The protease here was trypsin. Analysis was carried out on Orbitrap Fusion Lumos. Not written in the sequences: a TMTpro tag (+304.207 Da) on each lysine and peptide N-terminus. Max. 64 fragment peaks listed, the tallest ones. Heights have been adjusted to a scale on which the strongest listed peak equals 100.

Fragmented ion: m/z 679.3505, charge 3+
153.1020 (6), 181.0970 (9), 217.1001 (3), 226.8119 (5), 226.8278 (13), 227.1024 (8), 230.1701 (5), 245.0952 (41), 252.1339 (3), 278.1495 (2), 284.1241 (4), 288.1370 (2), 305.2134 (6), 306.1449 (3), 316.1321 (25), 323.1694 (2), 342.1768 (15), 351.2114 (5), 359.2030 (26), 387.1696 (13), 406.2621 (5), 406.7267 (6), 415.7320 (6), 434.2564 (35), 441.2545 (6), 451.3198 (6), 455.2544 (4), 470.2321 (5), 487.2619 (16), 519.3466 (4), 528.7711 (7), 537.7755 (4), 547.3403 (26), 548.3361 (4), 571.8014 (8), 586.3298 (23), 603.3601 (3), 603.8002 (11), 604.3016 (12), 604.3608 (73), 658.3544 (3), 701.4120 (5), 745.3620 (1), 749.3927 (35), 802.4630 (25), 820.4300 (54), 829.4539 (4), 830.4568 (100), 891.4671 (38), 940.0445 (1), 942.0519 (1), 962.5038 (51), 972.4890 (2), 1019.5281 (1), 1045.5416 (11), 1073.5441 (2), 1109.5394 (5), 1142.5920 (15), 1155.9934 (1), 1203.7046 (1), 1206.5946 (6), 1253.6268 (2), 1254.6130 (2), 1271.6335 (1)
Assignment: ELGPEPM[Oxidation]AAAYVQPSR (very strong)
PTMs: oxidation on M7
Chemical formula: C83[13C]7H143N21[15N]2O28S
Precursor mass error: -3.6 ppm
Residues the ladder does not order: P14-R16
Peak assignments: 217.1001 [internal PM[Oxidation]-CO], 227.1024 [internal PE], 245.0952 [internal PM[Oxidation]], 284.1241 [internal GPE], 305.2134 [whole tag], 306.1449 [internal AAY], 316.1321 [internal PM[Oxidation]A], 342.1768 [y3-NH3], 359.2030 [y3], 387.1696 [internal PM[Oxidation]AA], 406.2621 [a1], 434.2564 [b1], 470.2321 [y4-NH3], 487.2619 [y4], 519.3466 [a2], 547.3403 [b2], 571.8014 [y11-CH4SO++], 586.3298 [y5], 603.8002 [y11++], 604.3016 [y11++ 13C], 604.3608 [b3], 701.4120 [b4], 745.3620 [y14++], 749.3927 [y6], 802.4630 [a5], 820.4300 [y7], 830.4568 [b5], 891.4671 [y8], 962.5038 [y9], 1045.5416 [y10-CH4SO], 1109.5394 [y10], 1142.5920 [y11-CH4SO], 1206.5946 [y11], 1271.6335 [y12-CH4SO]